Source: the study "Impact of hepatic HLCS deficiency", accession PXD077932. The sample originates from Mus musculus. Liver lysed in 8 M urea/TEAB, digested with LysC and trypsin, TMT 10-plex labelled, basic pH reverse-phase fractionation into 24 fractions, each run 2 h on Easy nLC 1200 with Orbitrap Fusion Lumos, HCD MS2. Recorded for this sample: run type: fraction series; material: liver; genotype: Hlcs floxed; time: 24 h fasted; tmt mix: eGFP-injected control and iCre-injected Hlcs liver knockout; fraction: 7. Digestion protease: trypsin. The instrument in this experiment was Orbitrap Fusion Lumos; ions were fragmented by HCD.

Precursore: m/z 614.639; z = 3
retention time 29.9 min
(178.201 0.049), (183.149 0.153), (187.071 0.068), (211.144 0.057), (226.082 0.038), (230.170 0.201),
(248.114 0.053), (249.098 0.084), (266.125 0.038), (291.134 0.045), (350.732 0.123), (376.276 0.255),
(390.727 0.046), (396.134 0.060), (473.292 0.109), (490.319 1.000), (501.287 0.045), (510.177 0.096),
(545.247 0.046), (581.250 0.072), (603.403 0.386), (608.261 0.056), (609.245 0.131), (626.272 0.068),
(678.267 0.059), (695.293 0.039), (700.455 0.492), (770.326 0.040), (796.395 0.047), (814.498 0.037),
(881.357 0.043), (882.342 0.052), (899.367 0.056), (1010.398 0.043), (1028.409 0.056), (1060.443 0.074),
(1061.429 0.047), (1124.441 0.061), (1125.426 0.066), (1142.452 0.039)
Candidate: QHM[Oxidation]NVSGEENPLNK[TMT6plex] (prob. 99%)
PTMs: oxidation on M3 and a TMT 6/10/11-plex tag on K14
Monoisotopic mass: 1840.8941 Da
Intensity explained: 87%
Bonds covered: 9 of 13
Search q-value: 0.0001
Protein: Aminopeptidase B (Rnpep, Q8VCT3)
Taxon: Mus musculus
Precursor neutral mass: 1840.895 Da
Residues whose order the peaks leave open: Q1-H2, M3-V5, S6-G7
Ions assigned:
| m/z | ion |
|---|---|
| 183.149 | internal PL-CO |
| 187.071 | internal GE |
| 211.144 | internal PL |
| 230.170 | cleaved tag |
| 248.114 | b2-H2O |
| 249.098 | b2-NH3 |
| 266.125 | b2 |
| 350.732 | y4^2 |
| 376.276 | y1 |
| 396.134 | b3-NH3 |
| 473.292 | y2-NH3 |
| 490.319 | y2 |
| 510.177 | b4-NH3 |
| 603.403 | y3 |
| 608.261 | b5-H2O |
| 609.245 | b5-NH3 |
| 626.272 | b5 |
| 695.293 | b6-H2O |
| 700.455 | y4 |
| 770.326 | b7 |
| 814.498 | y5 |
| 881.357 | b8-H2O |
| 882.342 | b8-NH3 |
| 899.367 | b8 |
| 1010.398 | b9-H2O |
| 1028.409 | b9 |
| 1124.441 | b10-H2O |
| 1125.426 | b10-NH3 |
| 1142.452 | b10 |